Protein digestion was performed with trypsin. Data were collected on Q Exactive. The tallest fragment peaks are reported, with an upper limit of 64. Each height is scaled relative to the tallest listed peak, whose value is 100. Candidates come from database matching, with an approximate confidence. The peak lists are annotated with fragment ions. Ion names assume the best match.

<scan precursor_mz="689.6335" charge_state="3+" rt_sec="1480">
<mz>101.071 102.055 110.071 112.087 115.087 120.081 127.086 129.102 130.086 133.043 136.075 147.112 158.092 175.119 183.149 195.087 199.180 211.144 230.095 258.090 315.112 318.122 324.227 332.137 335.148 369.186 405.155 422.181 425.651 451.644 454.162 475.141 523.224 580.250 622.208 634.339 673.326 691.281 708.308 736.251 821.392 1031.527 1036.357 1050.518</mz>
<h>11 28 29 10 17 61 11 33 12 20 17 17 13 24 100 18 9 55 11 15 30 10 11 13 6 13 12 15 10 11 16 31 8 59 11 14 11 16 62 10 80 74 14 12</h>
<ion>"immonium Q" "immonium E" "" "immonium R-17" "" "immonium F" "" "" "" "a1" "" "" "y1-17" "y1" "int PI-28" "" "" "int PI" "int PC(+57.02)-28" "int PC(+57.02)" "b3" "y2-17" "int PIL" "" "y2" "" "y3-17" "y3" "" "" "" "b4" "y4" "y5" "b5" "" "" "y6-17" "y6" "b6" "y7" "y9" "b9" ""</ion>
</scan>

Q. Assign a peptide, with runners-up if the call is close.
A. C(+57.02)GPC(+57.02)FNNGEPILQGTSC(+57.02)R
P(correct): 98%

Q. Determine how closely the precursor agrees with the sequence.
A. The m/z calculates to 689.6329, so the error is +0.9 ppm.